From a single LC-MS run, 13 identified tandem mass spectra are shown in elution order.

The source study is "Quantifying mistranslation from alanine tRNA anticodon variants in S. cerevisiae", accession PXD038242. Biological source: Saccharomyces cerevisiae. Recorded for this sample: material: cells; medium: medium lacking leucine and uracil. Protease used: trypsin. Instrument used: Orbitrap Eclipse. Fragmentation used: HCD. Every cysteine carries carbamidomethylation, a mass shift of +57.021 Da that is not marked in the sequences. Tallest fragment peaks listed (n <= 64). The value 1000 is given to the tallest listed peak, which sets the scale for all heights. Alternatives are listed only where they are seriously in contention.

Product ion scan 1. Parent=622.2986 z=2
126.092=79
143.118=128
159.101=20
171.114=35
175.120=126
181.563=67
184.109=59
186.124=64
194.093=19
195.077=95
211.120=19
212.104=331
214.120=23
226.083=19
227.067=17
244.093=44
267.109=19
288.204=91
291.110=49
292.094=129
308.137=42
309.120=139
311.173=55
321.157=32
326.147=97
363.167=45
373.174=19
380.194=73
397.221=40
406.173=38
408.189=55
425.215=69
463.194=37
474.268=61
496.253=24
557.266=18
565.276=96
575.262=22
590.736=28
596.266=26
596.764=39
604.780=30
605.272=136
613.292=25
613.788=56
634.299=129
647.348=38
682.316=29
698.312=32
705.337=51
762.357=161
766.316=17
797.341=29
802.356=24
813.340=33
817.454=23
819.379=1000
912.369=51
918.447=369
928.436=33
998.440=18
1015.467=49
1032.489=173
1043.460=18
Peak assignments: 175.120: y1, 288.204: y2, 474.268: y4, 634.299: y5, 705.337: y6, 762.357: y7, 819.379: y8, 918.447: y9, 1032.489: y10, 565.276: y11²⁺, 212.104: b2, 326.147: b3, 425.215: b4, 802.356: y8-NH3, 1015.467: y10-NH3, 194.093: b2-H2O, 195.077: b2-NH3, 308.137: b3-H2O, 309.120: b3-NH3, 408.189: b4-NH3, 184.109: a2, 397.221: a4, 613.292: precursor-H2O²⁺, 613.788: precursor-NH3²⁺, 186.124: NV-CO internal, 214.120: NV internal, 311.173: PNV internal, 496.253: PNVGGA internal
Match: NPNVGGACGEIR (prob. 99%)
PTMs: only the fixed ones
Elemental formula: C49H82N18O18S
Precursor error: +4.1 ppm
Organism: Saccharomyces cerevisiae

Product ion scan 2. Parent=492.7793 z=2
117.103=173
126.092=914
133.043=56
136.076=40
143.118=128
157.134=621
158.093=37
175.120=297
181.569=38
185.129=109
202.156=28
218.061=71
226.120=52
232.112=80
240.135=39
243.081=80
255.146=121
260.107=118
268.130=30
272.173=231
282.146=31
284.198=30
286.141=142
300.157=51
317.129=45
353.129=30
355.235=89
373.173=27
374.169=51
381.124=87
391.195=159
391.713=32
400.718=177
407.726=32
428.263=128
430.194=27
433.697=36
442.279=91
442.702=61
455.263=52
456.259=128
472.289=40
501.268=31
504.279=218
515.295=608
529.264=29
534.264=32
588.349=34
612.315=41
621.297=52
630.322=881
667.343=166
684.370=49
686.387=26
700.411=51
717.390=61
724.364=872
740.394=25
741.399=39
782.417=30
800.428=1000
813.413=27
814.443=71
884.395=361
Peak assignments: 175.120: y1, 272.173: y2, 428.263: y4, 515.295: y5, 630.322: y6, 800.428: y7, 400.718: y7²⁺, 185.129: b2, 355.235: b3, 158.093: y1-NH3, 255.146: y2-NH3, 612.315: y6-H2O, 782.417: y7-H2O, 391.713: y7-H2O²⁺, 157.134: a2, 284.198: IK[+42.0106] internal, 286.141: K[+42.0106]D internal, 373.173: K[+42.0106]DS internal, 430.194: K[+42.0106]DSG internal, 126.092: Imm-K(ac)-NH3, 143.118: Imm-K(ac)
Match: AIK[+42.0106]DSGVPR (prob. 99%)
PTMs: acetylation on K3
Elemental formula: C42H73N13O14
Precursor error: +4.1 ppm
Probably mixed in: VCGYITDR (2+), giving 260.107: b2, 317.129: b3, 391.195: y3, 504.279: y4, 667.343: y5, 724.364: y6, 884.395: y7

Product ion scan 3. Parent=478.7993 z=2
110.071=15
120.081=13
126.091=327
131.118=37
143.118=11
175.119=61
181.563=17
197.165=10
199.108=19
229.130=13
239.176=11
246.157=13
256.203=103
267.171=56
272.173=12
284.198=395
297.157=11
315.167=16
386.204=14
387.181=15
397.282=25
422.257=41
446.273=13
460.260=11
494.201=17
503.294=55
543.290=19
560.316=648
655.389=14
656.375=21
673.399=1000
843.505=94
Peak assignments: 175.119: y1, 246.157: y2, 446.273: y4, 503.294: y5, 560.316: y6, 673.399: y7, 843.505: y8, 422.257: y8²⁺, 284.198: b2, 397.282: b3, 229.130: y2-NH3, 543.290: y6-NH3, 655.389: y7-H2O, 656.375: y7-NH3, 267.171: b2-NH3, 256.203: a2, 315.167: IGGS internal, 126.091: Imm-K(ac)-NH3, 143.118: Imm-K(ac)
Match: LK[+42.0106]IGGSLAR (prob. 99%)
PTMs: acetylation on K2
Elemental formula: C42H77N13O12
Precursor error: +2.7 ppm

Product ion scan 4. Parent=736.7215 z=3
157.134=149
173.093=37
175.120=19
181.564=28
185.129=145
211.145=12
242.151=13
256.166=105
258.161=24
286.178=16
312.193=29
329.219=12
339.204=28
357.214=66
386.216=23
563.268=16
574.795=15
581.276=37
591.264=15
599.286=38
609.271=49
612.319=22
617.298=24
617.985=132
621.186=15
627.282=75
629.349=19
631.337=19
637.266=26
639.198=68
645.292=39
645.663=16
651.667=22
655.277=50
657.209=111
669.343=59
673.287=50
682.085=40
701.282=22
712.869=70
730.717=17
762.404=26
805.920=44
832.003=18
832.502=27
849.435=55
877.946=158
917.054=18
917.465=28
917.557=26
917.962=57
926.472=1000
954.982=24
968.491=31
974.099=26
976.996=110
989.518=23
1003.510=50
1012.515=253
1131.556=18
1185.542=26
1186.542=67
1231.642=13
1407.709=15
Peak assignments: 175.120: y1, 386.216: y3, 629.349: y5, 574.795: y9²⁺, 631.337: y10²⁺, 712.869: y11²⁺, 762.404: y12²⁺, 805.920: y13²⁺, 849.435: y14²⁺, 877.946: y15²⁺, 926.472: y16²⁺, 976.996: y17²⁺, 651.667: y17³⁺, 1012.515: y18²⁺, 185.129: b2, 256.166: b3, 357.214: b4, 612.319: y5-NH3, 968.491: y8-NH3, 1131.556: y9-NH3, 1407.709: y11-NH3, 917.465: y16-H2O²⁺, 917.962: y16-NH3²⁺, 1003.510: y18-H2O²⁺, 339.204: b4-H2O, 157.134: a2, 329.219: a4, 730.717: precursor-H2O³⁺, 173.093: AT internal, 286.178: LAT internal
Match: ALATPGSSVYLYGK[+42.0106]ESRPNR (prob. 99%)
PTMs: acetylation on K14
Elemental formula: C97H154N28O31
Precursor error: +4.2 ppm
Organism: Saccharomyces cerevisiae

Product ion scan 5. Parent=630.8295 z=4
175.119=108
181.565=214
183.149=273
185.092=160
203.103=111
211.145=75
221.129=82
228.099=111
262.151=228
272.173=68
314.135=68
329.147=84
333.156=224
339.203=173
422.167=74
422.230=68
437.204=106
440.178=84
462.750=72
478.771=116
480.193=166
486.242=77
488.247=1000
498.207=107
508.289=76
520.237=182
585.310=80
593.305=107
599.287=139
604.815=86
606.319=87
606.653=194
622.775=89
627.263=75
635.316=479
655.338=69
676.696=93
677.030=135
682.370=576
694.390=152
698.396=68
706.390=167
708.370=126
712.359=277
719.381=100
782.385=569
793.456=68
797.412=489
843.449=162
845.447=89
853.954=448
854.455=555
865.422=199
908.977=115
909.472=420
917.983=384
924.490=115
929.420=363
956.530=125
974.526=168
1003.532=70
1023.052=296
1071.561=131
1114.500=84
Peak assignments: 437.204: y4, 593.305: y5, 706.390: y6, 843.449: y7, 422.230: y7²⁺, 956.530: y8, 478.771: y8²⁺, 1071.561: y9, 604.815: y10²⁺, 655.338: y11²⁺, 712.359: y12²⁺, 797.412: y13²⁺, 853.954: y14²⁺, 917.983: y15²⁺, 974.526: y16²⁺, 1023.052: y17²⁺, 682.370: y17³⁺, 606.319: b11²⁺, 845.447: y14-NH3²⁺, 908.977: y15-H2O²⁺, 228.099: b3-H2O, 329.147: b4-H2O, 909.472: b9-H2O, 339.203: PIQ internal, 854.455: y14²⁺ iso1
Match: GSTTEPIQLK[+42.0106]NTHDLHLRPGTY (prob. 99%)
PTMs: acetylation on K10
Elemental formula: C110H174N32O36
Precursor error: +4.8 ppm

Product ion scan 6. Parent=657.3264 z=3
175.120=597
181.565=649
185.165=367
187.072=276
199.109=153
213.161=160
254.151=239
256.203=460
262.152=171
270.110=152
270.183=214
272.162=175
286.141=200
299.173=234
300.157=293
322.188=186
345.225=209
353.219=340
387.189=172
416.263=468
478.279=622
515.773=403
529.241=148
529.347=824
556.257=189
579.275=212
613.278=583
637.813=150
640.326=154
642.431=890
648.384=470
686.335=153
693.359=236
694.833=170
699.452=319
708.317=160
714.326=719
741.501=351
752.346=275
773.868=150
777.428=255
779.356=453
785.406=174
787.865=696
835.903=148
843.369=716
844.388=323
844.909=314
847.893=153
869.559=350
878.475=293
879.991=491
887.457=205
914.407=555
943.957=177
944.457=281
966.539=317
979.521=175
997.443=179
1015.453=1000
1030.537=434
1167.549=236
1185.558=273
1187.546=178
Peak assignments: 175.120: y1, 262.152: y2, 556.257: y4, 613.278: y5, 714.326: y6, 843.369: y7, 914.407: y8, 1015.453: y9, 1185.558: y10, 835.903: y15²⁺, 187.072: b2, 300.157: b3, 686.335: b7, 785.406: b8, 997.443: y9-H2O, 1167.549: y10-H2O, 272.162: a3, 270.183: GLV internal, 387.189: VDTA internal
Match: EGLVDTAVK[+42.0106]TAETGYMSR (prob. 99%)
PTMs: acetylation on K9
Elemental formula: C83H136N22O31S
Precursor error: +5.6 ppm
Organism: Saccharomyces cerevisiae

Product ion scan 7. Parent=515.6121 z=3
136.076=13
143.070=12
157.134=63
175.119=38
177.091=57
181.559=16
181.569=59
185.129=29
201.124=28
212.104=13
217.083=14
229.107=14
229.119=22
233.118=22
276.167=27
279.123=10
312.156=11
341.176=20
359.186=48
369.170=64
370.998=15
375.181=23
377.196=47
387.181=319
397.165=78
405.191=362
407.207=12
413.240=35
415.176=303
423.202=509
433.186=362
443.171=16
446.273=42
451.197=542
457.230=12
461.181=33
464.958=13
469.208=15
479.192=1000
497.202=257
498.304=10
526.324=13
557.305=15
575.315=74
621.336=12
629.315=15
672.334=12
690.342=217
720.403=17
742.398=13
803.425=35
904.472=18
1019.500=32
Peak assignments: 175.119: y1, 276.167: y2, 446.273: y3, 575.315: y4, 690.342: y5, 803.425: y6, 904.472: y7, 1019.500: y8, 185.129: b2, 413.240: b4, 526.324: b5, 742.398: b7, 557.305: y4-H2O, 672.334: y5-H2O, 157.134: a2
Match: ALLDIDTLDEK[+42.0106]TR (prob. 90%)
PTMs: acetylation on K11
Elemental formula: C66H113N17O25
Precursor error: +3.3 ppm
Organism: Saccharomyces cerevisiae

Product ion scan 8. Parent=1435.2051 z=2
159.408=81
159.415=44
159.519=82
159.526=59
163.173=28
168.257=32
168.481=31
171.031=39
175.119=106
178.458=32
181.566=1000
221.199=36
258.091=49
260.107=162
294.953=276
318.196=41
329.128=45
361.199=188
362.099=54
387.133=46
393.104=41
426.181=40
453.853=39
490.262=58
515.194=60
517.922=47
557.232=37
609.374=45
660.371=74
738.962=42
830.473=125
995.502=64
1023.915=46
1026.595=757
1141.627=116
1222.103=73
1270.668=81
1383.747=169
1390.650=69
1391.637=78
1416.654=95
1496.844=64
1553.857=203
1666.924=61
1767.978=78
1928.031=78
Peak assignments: 175.119: y1, 490.262: y4, 660.371: y5, 830.473: y7, 1026.595: y9, 1141.627: y10, 1270.668: y11, 1383.747: y12, 1496.844: y13, 1553.857: y14, 1666.924: y15, 1767.978: y16, 1928.031: y17, 260.107: b2, 258.091: CP internal, 329.128: CPA internal, 387.133: PCE internal, 426.181: CPAP internal, 515.194: PCEGA internal
Match: VCPAPCEGACTLGIIEDPVGIK[+42.0106]SVER (prob. 99%)
PTMs: acetylation on K22
Elemental formula: C121H201N33O41S3
Precursor error: +4.8 ppm
Organism: Saccharomyces cerevisiae

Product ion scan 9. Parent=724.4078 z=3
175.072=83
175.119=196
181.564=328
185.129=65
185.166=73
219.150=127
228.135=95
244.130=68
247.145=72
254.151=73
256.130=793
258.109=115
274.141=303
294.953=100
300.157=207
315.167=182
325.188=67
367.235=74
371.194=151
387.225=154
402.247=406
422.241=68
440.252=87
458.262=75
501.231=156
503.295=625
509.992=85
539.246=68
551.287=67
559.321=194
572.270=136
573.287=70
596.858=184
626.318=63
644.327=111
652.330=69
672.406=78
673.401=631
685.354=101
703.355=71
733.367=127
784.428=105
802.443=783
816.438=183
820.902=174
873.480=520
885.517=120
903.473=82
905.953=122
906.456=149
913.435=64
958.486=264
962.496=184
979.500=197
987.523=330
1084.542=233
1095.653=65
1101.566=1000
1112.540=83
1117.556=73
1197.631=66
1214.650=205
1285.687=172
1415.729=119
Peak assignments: 175.119: y1, 559.321: y5, 672.406: y6, 885.517: y8, 1095.653: y10, 596.858: y11²⁺, 703.355: b6, 816.438: b7, 979.500: b8
Match: [-17.0265]-QLHNK[+42.0106]GIYPPINVLPSLSR (prob. 90%)
PTMs: cyclisation to pyroglutamate on the N-terminus and acetylation on K5
Elemental formula: C100H159N27O27
Precursor error: +5.4 ppm
Organism: Saccharomyces cerevisiae

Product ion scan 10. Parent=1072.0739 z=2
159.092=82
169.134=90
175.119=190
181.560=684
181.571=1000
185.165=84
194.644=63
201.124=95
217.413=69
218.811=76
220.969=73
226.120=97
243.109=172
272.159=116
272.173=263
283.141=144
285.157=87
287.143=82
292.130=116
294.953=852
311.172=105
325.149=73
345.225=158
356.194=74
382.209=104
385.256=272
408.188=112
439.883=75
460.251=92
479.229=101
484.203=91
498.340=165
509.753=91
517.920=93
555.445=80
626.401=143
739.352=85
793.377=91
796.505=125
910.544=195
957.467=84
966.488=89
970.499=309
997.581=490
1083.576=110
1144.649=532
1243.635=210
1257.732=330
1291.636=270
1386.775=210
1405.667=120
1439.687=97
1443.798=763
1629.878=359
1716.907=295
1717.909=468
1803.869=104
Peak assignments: 175.119: y1, 272.173: y2, 385.256: y3, 498.340: y4, 626.401: y6, 796.505: y7, 910.544: y8, 997.581: y9, 1144.649: y10, 1257.732: y11, 1386.775: y12, 1443.798: y13, 1629.878: y14, 1716.907: y15, 356.194: b4, 739.352: b8-H2O, 243.109: AGN internal, 159.092: Imm-W, 1717.909: y15 iso1
Match: LAGNASWGELFSNK[+42.0106]GAILPR (prob. 99%)
PTMs: acetylation on K14
Elemental formula: C97H151N27O28
Precursor error: +5.2 ppm
Organism: Saccharomyces cerevisiae

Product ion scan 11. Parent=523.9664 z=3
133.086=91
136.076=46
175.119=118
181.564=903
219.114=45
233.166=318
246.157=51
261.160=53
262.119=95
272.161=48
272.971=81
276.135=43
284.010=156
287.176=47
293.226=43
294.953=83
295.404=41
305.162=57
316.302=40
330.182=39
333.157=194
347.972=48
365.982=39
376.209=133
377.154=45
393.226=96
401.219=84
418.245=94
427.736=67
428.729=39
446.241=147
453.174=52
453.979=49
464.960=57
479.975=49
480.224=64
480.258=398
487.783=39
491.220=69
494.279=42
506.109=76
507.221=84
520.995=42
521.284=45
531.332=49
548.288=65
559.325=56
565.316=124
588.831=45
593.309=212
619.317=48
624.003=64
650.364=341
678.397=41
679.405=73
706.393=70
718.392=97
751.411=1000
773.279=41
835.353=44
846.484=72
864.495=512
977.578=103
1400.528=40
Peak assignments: 175.119: y1, 246.157: y2, 393.226: y3, 480.258: y4, 650.364: y5, 751.411: y6, 376.209: y6²⁺, 864.495: y7, 977.578: y8, 261.160: b2, 593.309: b6, 706.393: b7, 846.484: y7-H2O, 233.166: a2, 565.316: a6, 678.397: a7, 219.114: FA internal, 262.119: GGF internal, 272.161: TK[+42.0106] internal, 276.135: GFA internal, 333.157: GGFA internal
Match: FLGGFAIITK[+42.0106]SFAR (prob. 98%)
PTMs: acetylation on K10
Elemental formula: C76H116N18O18
Precursor error: +3.7 ppm
Organism: Saccharomyces cerevisiae

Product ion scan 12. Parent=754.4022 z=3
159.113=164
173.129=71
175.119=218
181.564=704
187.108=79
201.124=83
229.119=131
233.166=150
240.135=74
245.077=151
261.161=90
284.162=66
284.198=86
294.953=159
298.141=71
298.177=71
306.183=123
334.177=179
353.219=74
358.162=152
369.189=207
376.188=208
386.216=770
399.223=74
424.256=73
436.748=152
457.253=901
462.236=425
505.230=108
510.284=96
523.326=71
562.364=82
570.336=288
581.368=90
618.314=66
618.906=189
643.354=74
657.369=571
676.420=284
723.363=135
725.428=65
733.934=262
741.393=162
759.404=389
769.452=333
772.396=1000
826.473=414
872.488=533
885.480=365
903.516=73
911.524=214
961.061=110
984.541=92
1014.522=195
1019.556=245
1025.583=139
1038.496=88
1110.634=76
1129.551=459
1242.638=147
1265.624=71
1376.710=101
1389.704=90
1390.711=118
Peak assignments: 175.119: y1, 386.216: y3, 457.253: y4, 570.336: y5, 657.369: y6, 772.396: y7, 885.480: y8, 1014.522: y9, 1129.551: y10, 1242.638: y11, 1389.704: y12, 334.177: b2, 462.236: b3, 759.404: b6, 872.488: b7, 436.748: b7²⁺, 1019.556: b8, 510.284: b8²⁺, 1376.710: b11, 369.189: y3-NH3, 741.393: b6-H2O, 306.183: a2, 173.129: SI-CO internal, 201.124: SI internal, 229.119: ID internal, 233.166: IF-CO internal, 245.077: DE internal, 261.161: IF internal, 298.177: PSI internal, 358.162: IDE internal, 376.188: FID internal, 505.230: FIDE internal, 1390.711: y12 iso1
Match: K[+42.0106]YQPSIIFIDEIDSIAPNR (prob. 90%); alternatively [+42.0106]-KYQPSIIFIDEIDSIAPNR (prob. 10%)
Positional isomers that this scan does not fully resolve.
PTMs: acetylation on K1
Elemental formula: C103H161N25O32
Precursor error: +4.8 ppm
Organism: Saccharomyces cerevisiae

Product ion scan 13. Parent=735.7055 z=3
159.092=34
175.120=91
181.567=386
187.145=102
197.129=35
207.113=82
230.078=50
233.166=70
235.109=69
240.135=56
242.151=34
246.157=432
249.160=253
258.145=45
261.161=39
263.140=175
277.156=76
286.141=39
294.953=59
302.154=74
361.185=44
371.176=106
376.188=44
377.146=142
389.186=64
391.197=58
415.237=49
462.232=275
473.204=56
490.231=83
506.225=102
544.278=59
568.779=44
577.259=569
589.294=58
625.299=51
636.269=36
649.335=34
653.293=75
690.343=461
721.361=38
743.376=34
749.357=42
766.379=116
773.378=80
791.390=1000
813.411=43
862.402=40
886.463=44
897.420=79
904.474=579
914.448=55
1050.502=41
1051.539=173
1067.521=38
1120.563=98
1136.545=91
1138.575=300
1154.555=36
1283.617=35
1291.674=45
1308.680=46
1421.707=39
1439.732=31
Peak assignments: 175.120: y1, 246.157: y2, 361.185: y3, 462.232: y4, 577.259: y5, 690.343: y6, 791.390: y7, 904.474: y8, 1051.539: y9, 1138.575: y10, 1308.680: y11, 1439.732: y12, 277.156: b2, 391.197: b3, 506.225: b4, 653.293: b5, 766.379: b6, 897.420: b7, 1067.521: b8, 1154.555: b9, 773.378: y7-H2O, 886.463: y8-H2O, 1120.563: y10-H2O, 1421.707: y12-H2O, 636.269: b5-NH3, 749.357: b6-NH3, 1050.502: b8-NH3, 1136.545: b9-H2O, 568.779: b9-H2O²⁺, 1283.617: b10-H2O, 914.448: b15-NH3²⁺, 249.160: a2, 625.299: a5, 207.113: SF-CO internal, 230.078: ND internal, 233.166: FL-CO internal, 235.109: SF internal, 240.135: K[+42.0106]S-H2O internal, 258.145: K[+42.0106]S internal, 261.161: FL internal, 302.154: MK[+42.0106] internal, 371.176: MK[+42.0106]S-H2O internal, 376.188: DFL internal, 377.146: NDF internal, 389.186: MK[+42.0106]S internal, 415.237: LMK[+42.0106] internal, 490.231: LNDF internal
Match: YLNDFLMK[+42.0106]SFLTLDTDAR (prob. 99%)
PTMs: acetylation on K8
Elemental formula: C100H153N23O31S
Precursor error: +5.6 ppm
Organism: Saccharomyces cerevisiae